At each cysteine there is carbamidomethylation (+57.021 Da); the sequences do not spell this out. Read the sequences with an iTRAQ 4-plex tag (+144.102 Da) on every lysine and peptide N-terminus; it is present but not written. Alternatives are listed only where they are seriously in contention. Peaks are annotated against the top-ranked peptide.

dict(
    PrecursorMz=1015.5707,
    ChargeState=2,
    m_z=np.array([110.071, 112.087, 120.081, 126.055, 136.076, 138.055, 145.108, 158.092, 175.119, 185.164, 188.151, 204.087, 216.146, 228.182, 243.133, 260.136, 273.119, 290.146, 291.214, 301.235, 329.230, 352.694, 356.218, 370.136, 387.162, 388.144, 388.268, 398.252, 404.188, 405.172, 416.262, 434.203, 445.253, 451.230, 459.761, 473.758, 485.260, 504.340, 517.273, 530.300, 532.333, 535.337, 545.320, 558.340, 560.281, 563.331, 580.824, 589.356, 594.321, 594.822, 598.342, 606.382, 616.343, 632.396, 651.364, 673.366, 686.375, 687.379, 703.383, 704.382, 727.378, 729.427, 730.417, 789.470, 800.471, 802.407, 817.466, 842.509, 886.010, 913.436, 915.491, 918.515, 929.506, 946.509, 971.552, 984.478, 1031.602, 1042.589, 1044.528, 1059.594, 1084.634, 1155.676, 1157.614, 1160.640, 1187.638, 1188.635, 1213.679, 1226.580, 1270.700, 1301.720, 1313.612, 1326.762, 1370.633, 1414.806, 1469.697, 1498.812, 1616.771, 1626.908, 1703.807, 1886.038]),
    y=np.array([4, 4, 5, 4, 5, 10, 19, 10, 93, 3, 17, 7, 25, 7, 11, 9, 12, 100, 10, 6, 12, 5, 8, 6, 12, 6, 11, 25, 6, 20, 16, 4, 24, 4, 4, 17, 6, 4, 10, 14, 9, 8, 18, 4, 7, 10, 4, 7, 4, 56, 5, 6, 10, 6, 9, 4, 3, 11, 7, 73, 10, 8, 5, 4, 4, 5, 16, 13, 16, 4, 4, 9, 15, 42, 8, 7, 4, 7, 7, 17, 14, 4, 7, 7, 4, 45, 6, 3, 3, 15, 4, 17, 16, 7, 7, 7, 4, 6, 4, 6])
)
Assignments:
175.12	y1
290.15	y2
404.19	y3
517.27	y4
616.34	y5
729.43	y6
842.51	y7
971.55	y8
1084.63	y9
1213.68	y10
1326.76	y11
1498.81	y13
886.01	y14²⁺
260.14	b1
532.33	b2
589.36	b3
704.38	b4
817.47	b5
946.51	b6
1059.59	b7
530.30	b7²⁺
1188.64	b8
594.82	b8²⁺
1301.72	b9
651.36	b9²⁺
1414.81	b10
158.09	y1-NH3
273.12	y2-NH3
387.16	y3-NH3
686.38	b4-H2O
504.34	a2
789.47	a5
918.52	a6
1031.60	a7
1160.64	a8
243.13	int LE
356.22	int LEL
445.25	int KGD
485.26	int LELE
558.34	int KGDL
112.09	immonium R-NH3
145.11	tag ion
Suggested sequence: DKGDLELEIIVLNDR
Match probability: 0.99
PTMs: only the fixed ones; Elemental formula: C83[13C]6H152N22[15N]2O29; Mass error: -1.5 ppm; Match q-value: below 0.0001; From protein: Outer dense fiber protein 2 (Odf2, A3KGV1); Taxon: Mus musculus; Order not shown by the fragments: none

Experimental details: The sample was sourced from Mus musculus. Sample conditions: material: sperm; itraq mix: Cmtm4 knockout and wild type. Proteolysis was carried out with trypsin. Acquisition instrument: Q Exactive.